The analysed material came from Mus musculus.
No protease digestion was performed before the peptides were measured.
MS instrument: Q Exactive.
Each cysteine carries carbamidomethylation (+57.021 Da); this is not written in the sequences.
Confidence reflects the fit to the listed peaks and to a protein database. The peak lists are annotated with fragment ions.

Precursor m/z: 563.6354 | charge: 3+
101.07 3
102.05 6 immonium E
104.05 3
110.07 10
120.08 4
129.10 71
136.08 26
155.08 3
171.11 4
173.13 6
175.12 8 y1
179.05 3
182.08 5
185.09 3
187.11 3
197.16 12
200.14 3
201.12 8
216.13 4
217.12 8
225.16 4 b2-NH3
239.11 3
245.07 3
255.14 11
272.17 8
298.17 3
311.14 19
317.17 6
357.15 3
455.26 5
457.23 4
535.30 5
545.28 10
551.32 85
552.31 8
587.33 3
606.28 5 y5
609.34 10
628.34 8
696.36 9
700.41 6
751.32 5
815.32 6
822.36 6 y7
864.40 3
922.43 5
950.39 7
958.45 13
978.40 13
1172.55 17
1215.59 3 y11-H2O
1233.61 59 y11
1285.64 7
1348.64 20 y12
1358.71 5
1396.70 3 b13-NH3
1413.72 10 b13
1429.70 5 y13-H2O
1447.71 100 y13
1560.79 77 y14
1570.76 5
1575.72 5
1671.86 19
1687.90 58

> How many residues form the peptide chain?
15 amino acid residues.

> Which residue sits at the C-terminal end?
The residue is arginine (R).

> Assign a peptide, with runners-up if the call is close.
KIVDGRVVSETNDTR
P(correct): 99%
Further peaks fit a co-eluting peptide: ISKQEYDESGPSIVH [z=3] - 201.12 -> b2; 255.14 -> y2; 552.31 -> y5; 609.34 -> y6; 696.36 -> y7; 864.40 -> b7; 1575.72 -> y14